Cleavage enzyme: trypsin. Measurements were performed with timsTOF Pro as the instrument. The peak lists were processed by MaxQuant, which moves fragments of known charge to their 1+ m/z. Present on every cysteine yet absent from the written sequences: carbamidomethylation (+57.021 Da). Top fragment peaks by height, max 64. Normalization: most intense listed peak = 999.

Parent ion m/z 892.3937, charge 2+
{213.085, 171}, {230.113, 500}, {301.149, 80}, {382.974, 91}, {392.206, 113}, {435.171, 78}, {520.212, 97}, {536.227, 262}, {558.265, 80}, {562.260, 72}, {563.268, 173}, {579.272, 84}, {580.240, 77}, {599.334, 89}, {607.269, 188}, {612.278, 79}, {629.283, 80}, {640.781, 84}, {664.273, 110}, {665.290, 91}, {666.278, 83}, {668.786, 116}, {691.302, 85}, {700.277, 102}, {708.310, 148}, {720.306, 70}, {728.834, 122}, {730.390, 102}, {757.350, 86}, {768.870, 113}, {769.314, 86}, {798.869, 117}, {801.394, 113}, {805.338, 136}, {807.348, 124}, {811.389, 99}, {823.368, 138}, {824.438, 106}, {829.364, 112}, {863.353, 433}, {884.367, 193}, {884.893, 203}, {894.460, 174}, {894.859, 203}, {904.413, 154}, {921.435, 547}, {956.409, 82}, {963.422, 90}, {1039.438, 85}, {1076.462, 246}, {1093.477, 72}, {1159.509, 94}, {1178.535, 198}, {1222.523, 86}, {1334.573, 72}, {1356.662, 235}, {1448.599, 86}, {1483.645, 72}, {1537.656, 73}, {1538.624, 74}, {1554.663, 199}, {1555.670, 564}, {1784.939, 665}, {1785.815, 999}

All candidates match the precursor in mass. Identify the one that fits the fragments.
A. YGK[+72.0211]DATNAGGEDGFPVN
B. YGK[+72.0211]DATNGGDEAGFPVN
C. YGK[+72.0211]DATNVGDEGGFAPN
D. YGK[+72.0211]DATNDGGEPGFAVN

Best fit: C
Count of matched b and y ions: 4 for A, 4 for B, 15 for C and 5 for D.

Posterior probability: 90%
Identified fragments:
921.435  b8
230.113  y2
863.353  y9
536.227  b4
1076.462  y11
1554.663  b15
607.269  b5
213.085  y2-NH3
904.413  b8-NH3
708.310  b6
805.338  b7-NH3
668.786  b13²⁺
1159.509  y12-H2O
1222.523  b11
769.314  b15-NH3²⁺
691.302  y7
579.272  a5
301.149  y3
1537.656  b15-NH3
562.260  y6
1483.645  b14
1093.477  b10